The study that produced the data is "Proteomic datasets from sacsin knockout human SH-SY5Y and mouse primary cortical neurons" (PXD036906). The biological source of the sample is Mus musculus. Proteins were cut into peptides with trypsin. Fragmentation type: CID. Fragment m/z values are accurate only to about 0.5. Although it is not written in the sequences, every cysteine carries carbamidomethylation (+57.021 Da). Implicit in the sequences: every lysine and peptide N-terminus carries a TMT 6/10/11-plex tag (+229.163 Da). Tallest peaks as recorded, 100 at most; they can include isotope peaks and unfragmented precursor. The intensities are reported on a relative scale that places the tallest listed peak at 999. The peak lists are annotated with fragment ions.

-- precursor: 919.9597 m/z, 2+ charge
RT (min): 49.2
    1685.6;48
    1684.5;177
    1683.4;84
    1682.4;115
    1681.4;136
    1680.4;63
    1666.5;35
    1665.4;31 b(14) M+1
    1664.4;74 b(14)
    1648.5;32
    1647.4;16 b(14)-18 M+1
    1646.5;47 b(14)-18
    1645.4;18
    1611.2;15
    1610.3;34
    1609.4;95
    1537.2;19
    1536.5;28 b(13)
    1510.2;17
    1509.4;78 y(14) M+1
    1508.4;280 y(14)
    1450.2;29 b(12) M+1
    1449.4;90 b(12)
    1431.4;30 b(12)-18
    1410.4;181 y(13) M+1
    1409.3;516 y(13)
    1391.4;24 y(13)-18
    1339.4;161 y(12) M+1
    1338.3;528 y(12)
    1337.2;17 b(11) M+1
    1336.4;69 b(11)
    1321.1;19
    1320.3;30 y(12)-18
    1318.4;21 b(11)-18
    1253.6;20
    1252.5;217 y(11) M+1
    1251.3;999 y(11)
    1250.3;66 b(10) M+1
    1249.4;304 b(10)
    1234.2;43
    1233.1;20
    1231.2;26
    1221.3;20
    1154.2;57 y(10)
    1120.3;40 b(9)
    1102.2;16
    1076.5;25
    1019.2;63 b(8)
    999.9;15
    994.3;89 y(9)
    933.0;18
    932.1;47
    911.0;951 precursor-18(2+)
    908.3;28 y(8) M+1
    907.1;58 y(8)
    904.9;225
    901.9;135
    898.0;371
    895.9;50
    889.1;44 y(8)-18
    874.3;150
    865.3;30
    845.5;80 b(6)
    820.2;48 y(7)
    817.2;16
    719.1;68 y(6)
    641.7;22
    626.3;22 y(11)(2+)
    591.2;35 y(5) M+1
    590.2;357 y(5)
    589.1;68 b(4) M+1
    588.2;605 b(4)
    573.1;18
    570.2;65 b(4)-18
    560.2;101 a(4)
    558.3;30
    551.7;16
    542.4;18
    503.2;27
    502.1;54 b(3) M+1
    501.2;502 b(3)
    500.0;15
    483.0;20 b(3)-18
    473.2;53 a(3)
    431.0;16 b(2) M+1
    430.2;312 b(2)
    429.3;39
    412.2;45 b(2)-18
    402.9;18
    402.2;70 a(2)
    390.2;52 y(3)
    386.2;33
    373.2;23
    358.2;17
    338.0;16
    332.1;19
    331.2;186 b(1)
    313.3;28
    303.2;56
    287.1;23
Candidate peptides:
1. TVASPCSSTESLSQR, 99%
Modified residues: only the fixed ones | Theoretical neutral mass: 1837.9043 Da | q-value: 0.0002 | Precursor neutral mass: 1837.905 Da